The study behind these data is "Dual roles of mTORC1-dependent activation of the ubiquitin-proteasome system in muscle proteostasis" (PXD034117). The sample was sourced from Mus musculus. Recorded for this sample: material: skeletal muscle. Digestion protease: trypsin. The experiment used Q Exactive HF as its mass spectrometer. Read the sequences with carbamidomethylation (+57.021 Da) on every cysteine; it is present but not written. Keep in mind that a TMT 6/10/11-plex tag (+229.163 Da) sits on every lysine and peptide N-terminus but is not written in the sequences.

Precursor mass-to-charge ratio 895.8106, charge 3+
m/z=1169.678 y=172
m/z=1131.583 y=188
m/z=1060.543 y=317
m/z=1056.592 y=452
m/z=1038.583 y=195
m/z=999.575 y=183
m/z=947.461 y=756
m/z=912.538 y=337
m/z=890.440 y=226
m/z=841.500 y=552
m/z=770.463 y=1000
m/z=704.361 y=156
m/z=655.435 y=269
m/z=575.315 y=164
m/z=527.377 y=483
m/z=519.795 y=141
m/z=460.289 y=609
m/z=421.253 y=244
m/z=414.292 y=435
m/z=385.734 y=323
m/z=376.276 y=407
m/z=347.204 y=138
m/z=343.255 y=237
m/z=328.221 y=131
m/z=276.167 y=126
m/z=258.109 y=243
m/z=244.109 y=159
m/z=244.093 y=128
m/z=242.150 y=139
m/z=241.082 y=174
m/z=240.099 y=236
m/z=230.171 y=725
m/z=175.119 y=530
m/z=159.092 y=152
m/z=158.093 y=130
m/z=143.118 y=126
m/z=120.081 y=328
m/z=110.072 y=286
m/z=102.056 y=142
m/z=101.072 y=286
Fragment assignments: 175.119 = y_1 +R, 276.167 = y_2 +T, 347.204 = y_3 +A, 460.289 = y_4 +L, 575.315 = y_5 +D, 704.361 = y_6 +E, 890.440 = y_7 +W, 947.461 = y_8 +G, 1060.543 = y_9 +I, 1131.583 = y_10 +A, 343.255 = b_1 +L, 414.292 = b_2 +A, 527.377 = b_3 +L, 655.435 = b_4 +Q, 770.463 = b_5 +D, 841.500 = b_6 +A, 912.538 = b_7 +A, 999.575 = b_8 +S, 1056.592 = b_9 +G, 1169.678 = b_10 +L, 158.093 = y_1-NH3, 1038.583 = b_9-H2O, 240.099 = int(QE-H2O), 242.150 = int(LQ), 244.093 = int(QD), 244.109 = int(GW), 258.109 = int(QE), 101.072 = immonium Q, 102.056 = immonium E, 159.092 = immonium W, 230.171 = whole tag
Match: LALQDAASGLQEQAIGWEDLATR
Match probability: 99%
PTMs: only the fixed ones; Intensity explained: 82%; Backbone bonds with an ion: 20 of 22; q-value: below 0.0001; From protein: Multimerin-2 (Mmrn2, A6H6E2); Order taken from the database: Q11-Q13